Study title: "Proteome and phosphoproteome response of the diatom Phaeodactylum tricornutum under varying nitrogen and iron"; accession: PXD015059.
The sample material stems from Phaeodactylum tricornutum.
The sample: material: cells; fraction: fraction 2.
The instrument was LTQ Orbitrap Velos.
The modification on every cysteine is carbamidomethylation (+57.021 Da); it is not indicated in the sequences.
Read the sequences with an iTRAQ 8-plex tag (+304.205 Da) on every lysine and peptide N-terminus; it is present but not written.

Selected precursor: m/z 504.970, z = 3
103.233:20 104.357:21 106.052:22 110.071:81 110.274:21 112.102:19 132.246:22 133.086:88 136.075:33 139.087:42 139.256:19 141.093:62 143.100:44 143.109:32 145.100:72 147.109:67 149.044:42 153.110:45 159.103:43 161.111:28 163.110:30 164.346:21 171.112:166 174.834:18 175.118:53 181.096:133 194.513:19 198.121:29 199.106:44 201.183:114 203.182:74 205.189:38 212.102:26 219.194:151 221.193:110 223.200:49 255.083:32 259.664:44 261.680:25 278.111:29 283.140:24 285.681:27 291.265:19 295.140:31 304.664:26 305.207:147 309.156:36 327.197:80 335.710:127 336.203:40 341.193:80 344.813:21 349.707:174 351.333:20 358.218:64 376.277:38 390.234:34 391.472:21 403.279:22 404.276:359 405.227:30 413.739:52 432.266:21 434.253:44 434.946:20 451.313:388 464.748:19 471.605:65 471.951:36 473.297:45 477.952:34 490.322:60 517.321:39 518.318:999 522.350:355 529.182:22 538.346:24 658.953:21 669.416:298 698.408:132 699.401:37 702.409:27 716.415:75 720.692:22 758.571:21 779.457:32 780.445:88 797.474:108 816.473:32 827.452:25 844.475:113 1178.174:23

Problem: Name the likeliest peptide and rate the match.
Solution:
1) VNPTQFAK, 99%

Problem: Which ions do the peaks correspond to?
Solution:
m/z 171.11: PT-CO internal
m/z 181.10: PT-H2O internal
m/z 199.11: PT internal
m/z 212.10: NP internal
m/z 261.68: y2^2
m/z 305.21: cleaved tag
m/z 404.28: b1
m/z 451.31: y1
m/z 490.32: a2
m/z 518.32: b2
m/z 522.35: y2
m/z 669.42: y3
m/z 698.41: b4-H2O
m/z 699.40: b4-H2O M+1
m/z 716.42: b4
m/z 779.46: y4-H2O
m/z 780.45: y4-NH3
m/z 797.47: y4
m/z 816.47: a5
m/z 827.45: b5-NH3
m/z 844.48: b5